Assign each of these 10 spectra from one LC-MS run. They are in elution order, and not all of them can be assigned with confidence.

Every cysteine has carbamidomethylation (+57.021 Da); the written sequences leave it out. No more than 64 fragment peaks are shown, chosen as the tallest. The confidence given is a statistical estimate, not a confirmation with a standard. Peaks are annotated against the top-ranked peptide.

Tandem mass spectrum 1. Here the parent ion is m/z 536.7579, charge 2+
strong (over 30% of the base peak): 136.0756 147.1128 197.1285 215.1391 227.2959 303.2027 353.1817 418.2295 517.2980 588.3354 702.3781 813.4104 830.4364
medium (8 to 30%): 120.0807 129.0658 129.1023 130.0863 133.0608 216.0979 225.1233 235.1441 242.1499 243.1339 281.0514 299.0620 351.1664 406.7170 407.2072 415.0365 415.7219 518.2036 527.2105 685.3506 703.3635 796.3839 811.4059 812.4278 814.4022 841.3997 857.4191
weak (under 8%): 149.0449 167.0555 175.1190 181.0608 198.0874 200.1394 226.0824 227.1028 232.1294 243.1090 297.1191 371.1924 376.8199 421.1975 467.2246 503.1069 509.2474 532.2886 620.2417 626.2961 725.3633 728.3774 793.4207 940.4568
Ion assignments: y1 (133.0608) | y2 (232.1294) | y6 (728.3774) | y7 (857.4191) | b2 (216.0979) | b7(2+) (421.1975) | b8 (940.4568) | y7-64 (793.4207) | b2-18 (198.0874)
Rank 1: SQEM[Oxidation]VHLVN 45%

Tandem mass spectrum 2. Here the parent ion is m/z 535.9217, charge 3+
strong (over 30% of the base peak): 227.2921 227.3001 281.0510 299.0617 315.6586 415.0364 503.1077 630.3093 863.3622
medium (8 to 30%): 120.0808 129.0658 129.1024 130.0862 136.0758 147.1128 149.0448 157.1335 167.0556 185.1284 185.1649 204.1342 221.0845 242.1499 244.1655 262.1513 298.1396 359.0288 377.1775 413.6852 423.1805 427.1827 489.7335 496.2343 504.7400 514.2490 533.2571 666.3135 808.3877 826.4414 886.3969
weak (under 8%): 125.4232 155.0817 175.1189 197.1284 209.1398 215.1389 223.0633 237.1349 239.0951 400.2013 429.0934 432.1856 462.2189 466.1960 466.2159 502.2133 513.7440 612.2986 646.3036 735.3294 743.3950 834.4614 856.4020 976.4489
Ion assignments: y1 (147.1128) | y2 (204.1342) | y4 (462.2189) | y6 (630.3093) | y6(2+) (315.6586) | y7 (743.3950) | b7 (863.3622) | b7(2+) (432.1856) | b8 (976.4489) | y1-18 (129.1024) | y1-17 (130.0862) | y6-18 (612.2986) | b7-18(2+) (423.1805) | PAE internal (298.1396) | PAEE internal (427.1827)
Rank 1: ERW[Trp->Kynurenin]GSNELPAEEGK 35%

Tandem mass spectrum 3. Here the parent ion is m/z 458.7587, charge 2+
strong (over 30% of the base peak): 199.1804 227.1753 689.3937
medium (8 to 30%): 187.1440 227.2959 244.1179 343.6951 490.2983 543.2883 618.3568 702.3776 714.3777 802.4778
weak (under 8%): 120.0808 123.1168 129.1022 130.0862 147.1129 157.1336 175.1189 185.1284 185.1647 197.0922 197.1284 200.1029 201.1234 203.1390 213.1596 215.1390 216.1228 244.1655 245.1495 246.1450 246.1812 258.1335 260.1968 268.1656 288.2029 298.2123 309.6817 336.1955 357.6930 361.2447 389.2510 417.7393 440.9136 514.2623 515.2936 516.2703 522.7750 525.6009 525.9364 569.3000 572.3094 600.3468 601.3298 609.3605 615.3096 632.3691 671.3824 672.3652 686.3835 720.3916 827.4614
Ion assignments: y2 (203.1390) | y6 (702.3776) | b2 (215.1390) | b5 (615.3096) | b6 (714.3777) | b6(2+) (357.6930) | b7 (827.4614) | y2-18 (185.1284) | b2-18 (197.1284) | a2 (187.1440) | a6 (686.3835)
Rank 1: TLDREVIA 35%

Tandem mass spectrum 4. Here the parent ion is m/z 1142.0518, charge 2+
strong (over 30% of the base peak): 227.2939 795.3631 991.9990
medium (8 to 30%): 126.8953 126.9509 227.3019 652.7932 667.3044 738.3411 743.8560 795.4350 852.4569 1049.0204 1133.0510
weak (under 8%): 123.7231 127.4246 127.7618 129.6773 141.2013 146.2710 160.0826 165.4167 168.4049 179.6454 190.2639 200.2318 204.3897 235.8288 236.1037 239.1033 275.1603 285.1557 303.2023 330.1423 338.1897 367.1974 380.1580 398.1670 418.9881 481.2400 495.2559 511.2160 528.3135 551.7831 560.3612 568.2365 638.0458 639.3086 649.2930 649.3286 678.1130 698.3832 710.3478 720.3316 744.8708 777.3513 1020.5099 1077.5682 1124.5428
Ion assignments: y3 (303.2023) | y5 (528.3135) | y7 (698.3832) | y8 (795.4350) | y9 (852.4569) | y12 (1077.5682) | y17(2+) (744.8708) | y23(2+) (991.9990) | y24(2+) (1020.5099) | y25(2+) (1049.0204) | b5 (398.1670) | b6 (511.2160) | b7 (568.2365) | b8 (667.3044) | b9 (738.3411) | b10 (795.3631) | b5-18 (380.1580) | b8-18 (649.2930) | b9-18 (720.3316) | b10-18 (777.3513) | a8 (639.3086) | a9 (710.3478) | precursor-18(2+) (1133.0510) | QGV internal (285.1557) | PP[Oxidation]GV internal (367.1974) | PP[Oxidation]GVAG internal (495.2559)
Rank 1: GEGGPP[Oxidation]GVAGPP[Oxidation]GGSGPAGPP[Oxidation]GPQGVK 70%

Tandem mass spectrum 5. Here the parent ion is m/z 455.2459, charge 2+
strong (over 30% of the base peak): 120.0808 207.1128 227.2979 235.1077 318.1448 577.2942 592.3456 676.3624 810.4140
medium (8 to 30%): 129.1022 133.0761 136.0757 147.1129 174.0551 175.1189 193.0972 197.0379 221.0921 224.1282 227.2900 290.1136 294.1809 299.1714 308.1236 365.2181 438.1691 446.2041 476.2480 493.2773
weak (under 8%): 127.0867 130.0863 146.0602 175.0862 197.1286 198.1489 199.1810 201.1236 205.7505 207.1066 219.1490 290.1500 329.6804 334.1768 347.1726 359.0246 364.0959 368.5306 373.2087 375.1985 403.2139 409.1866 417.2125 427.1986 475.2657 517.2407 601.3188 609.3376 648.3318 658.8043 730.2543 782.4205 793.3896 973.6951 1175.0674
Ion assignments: y1 (147.1129) | y2 (294.1809) | y3 (365.2181) | y4 (493.2773) | y5 (592.3456) | y6 (810.4140) | b2 (318.1448) | b3 (417.2125) | y1-18 (129.1022) | y1-17 (130.0863) | y4-18 (475.2657) | y4-17 (476.2480) | y6-17 (793.3896) | a2 (290.1500) | VQA internal (299.1714) | QAF internal (347.1726) | W[Dioxidation]VQ internal (446.2041) | W[Dioxidation]VQA internal (517.2407) | Imm-F (120.0808)
Rank 1: VW[Dioxidation]VQAFK 90%
Mods: dioxidation on W2 | Chemical formula: C44H64N10O11 | Calculated monoisotopic mass: 908.4756 Da | Error: +1.8 ppm | Explained intensity: 35% | Bonds covered: 6 of 6 | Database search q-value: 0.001 | Protein match: Lysosome-associated membrane glycoprotein 1 (LAMP1, P11279) | Residues the ladder does not order: none

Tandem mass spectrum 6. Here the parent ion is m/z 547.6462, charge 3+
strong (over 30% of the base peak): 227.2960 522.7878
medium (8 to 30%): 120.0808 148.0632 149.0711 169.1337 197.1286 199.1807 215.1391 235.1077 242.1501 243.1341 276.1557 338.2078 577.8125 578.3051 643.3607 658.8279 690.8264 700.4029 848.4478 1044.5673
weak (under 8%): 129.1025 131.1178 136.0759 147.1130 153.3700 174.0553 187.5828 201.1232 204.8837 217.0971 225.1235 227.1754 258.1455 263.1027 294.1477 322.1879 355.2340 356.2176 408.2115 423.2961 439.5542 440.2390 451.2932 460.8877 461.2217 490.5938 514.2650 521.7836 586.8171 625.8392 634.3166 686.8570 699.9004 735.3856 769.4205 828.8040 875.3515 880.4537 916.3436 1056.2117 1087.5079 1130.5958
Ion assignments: y1 (147.1130) | y2 (276.1557) | y5 (634.3166) | y7 (848.4478) | y9 (1044.5673) | y9(2+) (522.7878) | y10(2+) (586.8171) | y11(2+) (643.3607) | y12(2+) (699.9004) | b2 (243.1341) | b3 (356.2176) | y1-18 (129.1025) | y2-18 (258.1455) | y3-17(2+) (187.5828) | y10-18(2+) (577.8125) | y10-17(2+) (578.3051) | b2-18 (225.1235) | b3-18 (338.2078) | b4-18 (451.2932) | a2 (215.1391) | LLQ internal (355.2340)
Rank 1: ELLLQPVTISRN[Deamidated]EK 90%
Mods: deamidation on N12 | Chemical formula: C72H125N19O24 | Calculated monoisotopic mass: 1639.9145 Da | Error: +1.4 ppm | Explained intensity: 37% | Bonds covered: 8 of 13 | Protein match: Actin-related protein 2/3 complex subunit 4 (ARPC4, P59998) | Residues the ladder does not order: E1-L2, P6-V7, T8-I9, S10-N12

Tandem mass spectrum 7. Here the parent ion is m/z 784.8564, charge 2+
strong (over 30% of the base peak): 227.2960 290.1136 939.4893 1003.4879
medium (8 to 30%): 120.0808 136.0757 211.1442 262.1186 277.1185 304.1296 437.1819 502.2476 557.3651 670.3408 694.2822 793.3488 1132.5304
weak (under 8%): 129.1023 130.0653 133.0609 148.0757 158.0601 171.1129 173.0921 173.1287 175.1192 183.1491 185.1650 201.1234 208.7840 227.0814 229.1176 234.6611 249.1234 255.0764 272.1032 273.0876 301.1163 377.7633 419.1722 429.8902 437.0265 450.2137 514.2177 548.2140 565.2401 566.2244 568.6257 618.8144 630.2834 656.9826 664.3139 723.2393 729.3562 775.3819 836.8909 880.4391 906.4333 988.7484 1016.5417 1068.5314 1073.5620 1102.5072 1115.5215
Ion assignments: y1 (175.1192) | y3 (450.2137) | y4 (565.2401) | y5 (694.2822) | y6 (793.3488) | y7 (906.4333) | y8 (1003.4879) | y8(2+) (502.2476) | y9 (1132.5304) | b2 (290.1136) | b3 (437.1819) | b4 (566.2244) | y5-64 (630.2834) | y6-64 (729.3562) | y8-64 (939.4893) | y9-64 (1068.5314) | b2-18 (272.1032) | b3-18 (419.1722) | b4-18 (548.2140) | a2 (262.1186) | PL-28 internal (183.1491) | VE-28 internal (201.1234) | PL internal (211.1442) | VE internal (229.1176) | FE-28 internal (249.1234) | FE internal (277.1185) | Imm-F (120.0808)
Rank 1: SW[Oxidation]FEPLVEDM[Oxidation]QR 75%

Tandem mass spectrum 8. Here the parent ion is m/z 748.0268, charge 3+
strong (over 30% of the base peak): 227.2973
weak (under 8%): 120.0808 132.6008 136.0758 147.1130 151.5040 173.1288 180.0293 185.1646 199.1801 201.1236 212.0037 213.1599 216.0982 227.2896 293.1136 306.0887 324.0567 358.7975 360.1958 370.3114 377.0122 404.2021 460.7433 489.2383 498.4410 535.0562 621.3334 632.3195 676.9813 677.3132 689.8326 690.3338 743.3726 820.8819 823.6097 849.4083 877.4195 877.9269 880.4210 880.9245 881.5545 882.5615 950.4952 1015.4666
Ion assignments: y5 (621.3334) | y11(2+) (632.3195) | y12(2+) (689.8326) | y14(2+) (820.8819) | y15(2+) (877.4195) | y17(2+) (1015.4666) | y17(3+) (677.3132) | b2 (213.1599) | b3 (360.1958) | b4 (489.2383) | a2 (185.1646) | Imm-F (120.0808) | y12(2+) iso1 (690.3338) | y15(2+) iso1 (877.9269)
Rank 1: VIM[Oxidation]ELFDN[Deamidated]DQVGKDEFLGR 85%
Mods: oxidation on M3 and deamidation on N8 | Chemical formula: C98H152N24O34S | Calculated monoisotopic mass: 2241.0623 Da | Error: -1.7 ppm | Explained intensity: 19% | Bonds covered: 7 of 18 | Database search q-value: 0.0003 | Protein match: Myoferlin (MYOF, Q9NZM1) | Residues the ladder does not order: V1-I2, F6-D7, D9-D14, E15-R19

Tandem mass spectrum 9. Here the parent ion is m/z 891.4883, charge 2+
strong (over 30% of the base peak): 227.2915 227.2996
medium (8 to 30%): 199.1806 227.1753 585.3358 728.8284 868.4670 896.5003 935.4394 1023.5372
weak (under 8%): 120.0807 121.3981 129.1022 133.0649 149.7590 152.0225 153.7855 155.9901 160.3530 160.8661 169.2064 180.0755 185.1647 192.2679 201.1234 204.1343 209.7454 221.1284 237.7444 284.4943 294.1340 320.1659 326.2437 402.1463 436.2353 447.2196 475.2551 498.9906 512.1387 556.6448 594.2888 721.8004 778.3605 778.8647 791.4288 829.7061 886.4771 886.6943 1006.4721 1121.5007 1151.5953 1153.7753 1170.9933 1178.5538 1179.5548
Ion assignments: y5 (585.3358) | y7 (886.4771) | y8 (1023.5372) | y9 (1151.5953) | y13(2+) (791.4288) | b2 (201.1234) | b8 (896.5003) | y7-18 (868.4670) | Imm-F (120.0807)
Rank 1: VTFLGLQHW[Oxidation]VPELAR 40%

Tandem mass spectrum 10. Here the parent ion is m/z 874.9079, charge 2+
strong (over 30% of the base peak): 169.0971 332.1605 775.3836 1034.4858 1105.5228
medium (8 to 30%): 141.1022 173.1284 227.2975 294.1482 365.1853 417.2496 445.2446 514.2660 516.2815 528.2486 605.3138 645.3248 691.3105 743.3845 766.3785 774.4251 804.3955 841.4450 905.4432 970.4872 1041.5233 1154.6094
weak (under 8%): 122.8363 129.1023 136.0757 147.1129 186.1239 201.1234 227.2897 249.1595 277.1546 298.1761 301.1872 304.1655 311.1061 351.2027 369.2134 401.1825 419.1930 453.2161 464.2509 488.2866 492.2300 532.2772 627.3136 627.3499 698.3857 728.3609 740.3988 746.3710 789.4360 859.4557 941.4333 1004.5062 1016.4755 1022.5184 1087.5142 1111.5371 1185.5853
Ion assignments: no ion series assigned
Rank 1: unknown

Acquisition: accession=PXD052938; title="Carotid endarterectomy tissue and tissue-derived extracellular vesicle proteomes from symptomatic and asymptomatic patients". The biological material was derived from Homo sapiens. Carotid endarterectomy specimens from symptomatic and asymptomatic patients were dissected into the maximally diseased plaque zone and adjacent marginal zones. Extracellular vesicles were isolated from each region and profiled by label-free proteomics alongside a subset of intact tissues. The aim is to see how the plaque vesicle proteome differs by symptom status and tissue region. Tissue was pulverised and extracted in RIPA buffer. EVs were isolated by collagenase digestion, size exclusion chromatography and density gradient ultracentrifugation. Digestion used the PreOmics iST kit (Lys-C/trypsin). Label-free LC-MS/MS was run on an Orbitrap Exploris 480. Peptides were generated by digestion with trypsin. Instrument: Orbitrap Exploris 480 (fragmentation by HCD).